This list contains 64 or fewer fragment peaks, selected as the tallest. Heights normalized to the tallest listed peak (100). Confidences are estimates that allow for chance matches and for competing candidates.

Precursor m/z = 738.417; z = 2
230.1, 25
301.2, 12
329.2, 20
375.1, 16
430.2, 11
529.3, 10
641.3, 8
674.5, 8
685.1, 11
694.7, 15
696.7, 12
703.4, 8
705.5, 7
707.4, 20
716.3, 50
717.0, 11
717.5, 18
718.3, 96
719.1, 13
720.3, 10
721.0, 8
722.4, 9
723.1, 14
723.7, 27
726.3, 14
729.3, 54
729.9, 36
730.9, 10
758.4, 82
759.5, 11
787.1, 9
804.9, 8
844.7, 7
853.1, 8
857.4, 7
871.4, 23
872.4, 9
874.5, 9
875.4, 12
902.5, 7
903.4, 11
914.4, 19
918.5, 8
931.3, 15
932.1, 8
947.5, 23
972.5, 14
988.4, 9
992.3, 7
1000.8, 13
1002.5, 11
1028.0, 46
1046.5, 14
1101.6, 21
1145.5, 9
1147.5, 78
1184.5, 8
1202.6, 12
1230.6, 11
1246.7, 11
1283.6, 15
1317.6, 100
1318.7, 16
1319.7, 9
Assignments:
* 375.1 = y3 +TVR
* 718.3 = y6 +ITE
* 947.5 = y8 +ND
* 1046.5 = y9 +V
* 1147.5 = y10 +T
* 329.2 = b1 +[+229.1629]-V
* 430.2 = b2 +T
* 529.3 = b3 +V
* 758.4 = b5 +ND
* 871.4 = b6 +I
* 972.5 = b7 +T
* 1101.6 = b8 +E
* 1202.6 = b9 +T
* 1184.5 = b9-H2O
* 1283.6 = b10-H2O
* 301.2 = a1
* 729.3 = precursor-H2O^2
* 759.5 = b5 M+1
* 872.4 = b6 M+1
Top hit: [+229.1629]-VTVNDITETVR (0.99)
Mods: a TMT 6/10/11-plex tag on the N-terminus
Calculated monoisotopic mass: 1474.8194 Da
Share of listed intensity explained: 43%
Taxon: Escherichia coli
Precursor neutral mass: 1474.819 Da

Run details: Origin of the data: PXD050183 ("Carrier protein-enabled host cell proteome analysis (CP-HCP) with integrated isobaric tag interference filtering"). Sample species: Escherichia coli. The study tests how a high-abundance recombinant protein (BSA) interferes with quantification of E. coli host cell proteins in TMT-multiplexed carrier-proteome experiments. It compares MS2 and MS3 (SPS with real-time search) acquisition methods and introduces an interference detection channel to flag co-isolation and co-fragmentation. Sample conditions: strain: DH5-alpha; material: cell lysate digest; medium: LB broth. For digestion, trypsin was used. Recorded with CID fragmentation (instrument: Orbitrap Fusion). Fragments were measured at unit resolution, so match them within 0.5 m/z.